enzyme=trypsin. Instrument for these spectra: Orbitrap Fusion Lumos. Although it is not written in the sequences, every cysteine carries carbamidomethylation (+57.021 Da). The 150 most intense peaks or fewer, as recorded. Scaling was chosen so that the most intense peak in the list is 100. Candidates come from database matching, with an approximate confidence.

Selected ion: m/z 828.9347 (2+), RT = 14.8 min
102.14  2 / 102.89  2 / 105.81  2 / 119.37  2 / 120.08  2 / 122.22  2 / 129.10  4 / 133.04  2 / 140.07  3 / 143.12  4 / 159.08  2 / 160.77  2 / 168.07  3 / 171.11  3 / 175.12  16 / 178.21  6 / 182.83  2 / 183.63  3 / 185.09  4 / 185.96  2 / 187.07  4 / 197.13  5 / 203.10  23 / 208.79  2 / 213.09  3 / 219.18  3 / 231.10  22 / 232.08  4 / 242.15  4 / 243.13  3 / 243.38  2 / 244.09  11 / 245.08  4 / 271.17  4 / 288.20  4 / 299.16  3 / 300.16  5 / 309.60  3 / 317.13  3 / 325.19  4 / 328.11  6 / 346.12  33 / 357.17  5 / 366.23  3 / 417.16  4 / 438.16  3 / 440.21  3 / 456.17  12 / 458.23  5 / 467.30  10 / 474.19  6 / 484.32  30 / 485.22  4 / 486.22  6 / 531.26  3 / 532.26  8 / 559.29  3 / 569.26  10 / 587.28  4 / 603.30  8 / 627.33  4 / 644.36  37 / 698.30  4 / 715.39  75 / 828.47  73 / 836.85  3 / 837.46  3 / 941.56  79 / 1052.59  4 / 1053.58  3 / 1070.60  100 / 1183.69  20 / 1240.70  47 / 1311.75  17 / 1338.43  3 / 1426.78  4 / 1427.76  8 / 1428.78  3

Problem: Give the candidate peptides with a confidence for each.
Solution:
#1 TEDAGLELLACPVLR [very strong]

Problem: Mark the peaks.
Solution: 133.04 C(cam) immonium; 143.12 GL-CO internal; 159.08 DA-CO internal; 171.11 GL internal; 175.12 y1; 187.07 DA internal; 197.13 PV internal; 203.10 a2; 213.09 b2-H2O; 231.10 b2; 232.08 AC internal; 242.15 AGL internal; 243.13 LE internal; 244.09 DAG internal; 245.08 ED internal; 271.17 y2-NH3; 288.20 y2; 300.16 GLE internal; 328.11 b3-H2O; 346.12 b3; 417.16 b4; 456.17 b5-H2O; 467.30 y4-NH3; 474.19 b5; 484.32 y4; 569.26 b6-H2O; 627.33 y5-NH3; 644.36 y5; 698.30 b7-H2O; 715.39 y6; 941.56 y8; 1052.59 y9-H2O; 1053.58 y9-NH3; 1070.60 y9; 1183.69 y10; 1240.70 y11; 1311.75 y12; 1426.78 y13

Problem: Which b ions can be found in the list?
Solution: b2, b3, b4 and b5.